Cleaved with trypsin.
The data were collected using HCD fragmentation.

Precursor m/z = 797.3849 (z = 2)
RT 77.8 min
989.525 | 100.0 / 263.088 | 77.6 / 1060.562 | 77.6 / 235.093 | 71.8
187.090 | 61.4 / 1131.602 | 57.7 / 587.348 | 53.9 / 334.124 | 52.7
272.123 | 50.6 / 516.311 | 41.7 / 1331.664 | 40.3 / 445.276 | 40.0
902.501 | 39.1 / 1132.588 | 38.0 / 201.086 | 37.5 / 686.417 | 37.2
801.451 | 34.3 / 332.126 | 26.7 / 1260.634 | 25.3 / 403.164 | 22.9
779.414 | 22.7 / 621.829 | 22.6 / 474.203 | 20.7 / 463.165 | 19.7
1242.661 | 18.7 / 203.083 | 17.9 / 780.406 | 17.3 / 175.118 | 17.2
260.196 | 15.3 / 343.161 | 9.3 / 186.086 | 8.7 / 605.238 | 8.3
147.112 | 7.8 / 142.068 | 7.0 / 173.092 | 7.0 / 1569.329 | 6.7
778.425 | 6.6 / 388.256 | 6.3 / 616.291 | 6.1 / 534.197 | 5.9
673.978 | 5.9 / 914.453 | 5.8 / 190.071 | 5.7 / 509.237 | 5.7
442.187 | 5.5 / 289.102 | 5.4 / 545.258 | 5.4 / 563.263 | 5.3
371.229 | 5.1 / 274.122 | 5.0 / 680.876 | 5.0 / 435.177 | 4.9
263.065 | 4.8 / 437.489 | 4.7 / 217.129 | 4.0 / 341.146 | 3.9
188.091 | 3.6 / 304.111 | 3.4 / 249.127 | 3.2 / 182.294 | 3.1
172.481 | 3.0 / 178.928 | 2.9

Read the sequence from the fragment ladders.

The precursor has m/z 797.3849 and charge 2+, which gives a neutral mass of 1592.755 Da.

y ions: C-terminus first, starting mass water plus a proton (19.018):
y1 147.112: +128.094 = K
y2 260.196: +113.084 = L/I
y3 388.256: +128.060 = Q
y4 445.276: +57.020 = G
y5 516.311: +71.035 = A
y6 587.348: +71.037 = A
y7 686.417: +99.069 = V
y8 801.451: +115.034 = D
y9 902.501: +101.050 = T
y10 989.525: +87.024 = S
y11 1060.562: +71.037 = A
y12 1131.602: +71.040 = A
y13 1260.634: +129.032 = E
y14 1331.664: +71.030 = A
From: last y ion; to: whole peptide (MH+); difference: 262.10 = tentatively D + F, or M + M, order unknown

b-ion series, N-terminus onward, starting at 1.007 (a proton):
b2 263.088: +262.081 = tentatively D + F, or D + M(+15.99), or M + M, order unknown
b3 334.124: +71.036 = A
b4 463.165: +129.041 = E
b5 534.197: +71.032 = A
b6 605.238: +71.041 = A

Result: [262.081 Da]AEAASTDVAAGQLK, incomplete where a mass is shown. I and L are not distinguished.

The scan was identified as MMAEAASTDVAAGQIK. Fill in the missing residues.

MM accounts for the 262.081 gap (calc. 262.081).
Total: 1592.754 Da calculated, 1592.755 Da from the precursor.

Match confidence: secure
Ions assigned: [(147.112, "y1"), (260.196, "y2"), (388.256, "y3"), (445.276, "y4"), (516.311, "y5"), (587.348, "y6"), (686.417, "y7"), (801.451, "y8"), (902.501, "y9"), (989.525, "y10"), (1060.562, "y11"), (1131.602, "y12"), (1260.634, "y13"), (1331.664, "y14"), (263.088, "b2"), (334.124, "b3"), (463.165, "b4"), (534.197, "b5"), (605.238, "b6"), (371.229, "y3-NH3"), (621.829, "y13-H2O++"), (235.093, "a2"), (173.092, "int AE-CO"), (186.086, "int GQ"), (201.086, "int AE"), (203.083, "int MA"), (272.123, "int AEA"), (304.111, "int STD"), (332.126, "int MAE"), (343.161, "int AEAA"), (403.164, "int MAEA")]